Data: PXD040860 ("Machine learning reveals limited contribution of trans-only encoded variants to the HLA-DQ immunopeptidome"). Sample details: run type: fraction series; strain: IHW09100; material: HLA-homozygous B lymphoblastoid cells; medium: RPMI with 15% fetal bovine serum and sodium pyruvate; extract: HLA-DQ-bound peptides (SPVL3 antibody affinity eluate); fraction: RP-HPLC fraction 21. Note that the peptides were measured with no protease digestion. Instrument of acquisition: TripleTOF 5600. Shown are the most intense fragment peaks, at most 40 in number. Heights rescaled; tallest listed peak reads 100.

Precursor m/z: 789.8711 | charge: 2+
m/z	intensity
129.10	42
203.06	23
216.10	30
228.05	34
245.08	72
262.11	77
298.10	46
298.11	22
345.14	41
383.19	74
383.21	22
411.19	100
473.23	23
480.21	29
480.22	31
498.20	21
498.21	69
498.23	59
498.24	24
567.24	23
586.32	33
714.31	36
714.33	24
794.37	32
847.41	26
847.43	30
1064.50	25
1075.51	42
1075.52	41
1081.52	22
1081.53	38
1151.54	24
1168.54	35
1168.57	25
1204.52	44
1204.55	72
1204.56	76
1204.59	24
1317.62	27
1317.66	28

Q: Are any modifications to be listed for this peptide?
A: Yes, it bears cyclisation to pyroglutamate on the N-terminus.

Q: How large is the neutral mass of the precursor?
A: M = (m/z − 1.00728) × 2 = 1577.728 Da.

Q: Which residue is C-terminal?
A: Glutamate, symbol E.

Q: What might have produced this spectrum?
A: (pyro)-QADLSSFKSQELNE
Posterior probability: 99%
Other contenders: n/a

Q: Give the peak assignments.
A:
y2	262.11
y7	847.41
y9	1081.52
y10	1168.54
b3	298.10
b4	411.19
b5	498.21
b10	1075.51
b11	1204.55
b12	1317.62
y2-NH3	245.08
y9-NH3	1064.50
y10-NH3	1151.54
b5-H2O	480.21
b6-H2O	567.24
b7-H2O	714.31
a4	383.19
SQ internal	216.10
SQE internal	345.14
KSQE internal	473.23

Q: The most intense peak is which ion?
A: Ion b4 is the peak at m/z 411.19: the first 4 residues (QADL), charge 1+.

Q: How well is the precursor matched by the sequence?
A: theoretical_mz=789.8677; error=+4.3 ppm.